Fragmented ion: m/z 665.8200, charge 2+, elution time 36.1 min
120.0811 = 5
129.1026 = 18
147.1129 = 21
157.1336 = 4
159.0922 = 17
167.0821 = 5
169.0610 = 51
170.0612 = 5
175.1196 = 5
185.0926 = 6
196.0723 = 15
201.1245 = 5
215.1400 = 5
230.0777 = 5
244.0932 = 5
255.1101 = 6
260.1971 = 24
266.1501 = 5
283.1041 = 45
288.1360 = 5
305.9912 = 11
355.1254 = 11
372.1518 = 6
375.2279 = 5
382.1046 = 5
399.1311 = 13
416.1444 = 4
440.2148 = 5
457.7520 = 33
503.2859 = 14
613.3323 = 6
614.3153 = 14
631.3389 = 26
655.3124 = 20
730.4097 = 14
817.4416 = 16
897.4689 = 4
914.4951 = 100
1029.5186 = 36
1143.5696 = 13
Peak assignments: 147.1129: y1+, 260.1971: y2+, 375.2279: y3+, 503.2859: y4+, 631.3389: y5+, 730.4097: y6+, 817.4416: y7+, 914.4951: y8+, 457.7520: y8++, 1029.5186: y9+, 129.1026: y1-H2O+, 613.3323: y5-H2O+, 614.3153: y5-NH3+, 897.4689: y8-NH3+, 399.1311: b3-H2O+, 167.0821: int PS-H2O, 185.0926: int PS, 244.0932: int QD, 372.1518: int QQD, 159.0922: Imm-W
Proposed sequence: WN[+0.9840]DPSVQQDIK
Confidence: low
Other possibilities: WNDPSVQQDIK selected as M+1 (low)
From protein: Endoplasmic reticulum chaperone BiP (HSPA5, P11021)
Taxon: Homo sapiens

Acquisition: organism=Homo sapiens. Peptide fragmentation: HCD.